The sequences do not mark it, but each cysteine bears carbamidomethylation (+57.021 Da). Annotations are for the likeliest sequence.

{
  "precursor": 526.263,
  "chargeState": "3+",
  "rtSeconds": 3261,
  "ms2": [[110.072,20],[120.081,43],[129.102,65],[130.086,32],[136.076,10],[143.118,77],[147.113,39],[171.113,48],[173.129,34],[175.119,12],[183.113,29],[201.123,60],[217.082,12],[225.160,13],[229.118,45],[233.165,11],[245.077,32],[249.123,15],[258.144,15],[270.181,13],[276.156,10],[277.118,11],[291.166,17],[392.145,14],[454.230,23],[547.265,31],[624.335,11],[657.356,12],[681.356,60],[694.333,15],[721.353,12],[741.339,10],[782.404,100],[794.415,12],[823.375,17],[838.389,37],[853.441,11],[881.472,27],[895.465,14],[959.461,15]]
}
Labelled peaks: 147.113 y1 | 276.156 y2 | 721.353 y6 | 959.461 y8 | 229.118 b2 | 129.102 y1-H2O | 130.086 y1-NH3 | 258.144 y2-H2O | 657.356 y6-CH4SO | 794.415 y7-CH4SO | 895.465 y8-CH4SO | 201.123 a2 | 392.145 DEF internal | 110.072 immonium H | 120.081 immonium F
Shortlist: {"LDEFITHNM(+15.99)ALEK": "highly likely, 90%"}
Mods: oxidation on M9
Source protein: Enoyl reductase (ER) domain-containing protein (LOC127357745, A0A8P4GNS5)
Protein's organism: Dicentrarchus labrax
Stretches of unproven order: L1-D2, E3-I5, T6-H7, N8-L11

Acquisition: The sample was prepared from Dicentrarchus labrax. Recorded for this sample: material: liver; time: 85 days of feeding. Digestion: trypsin. MS/MS acquired on Q Exactive.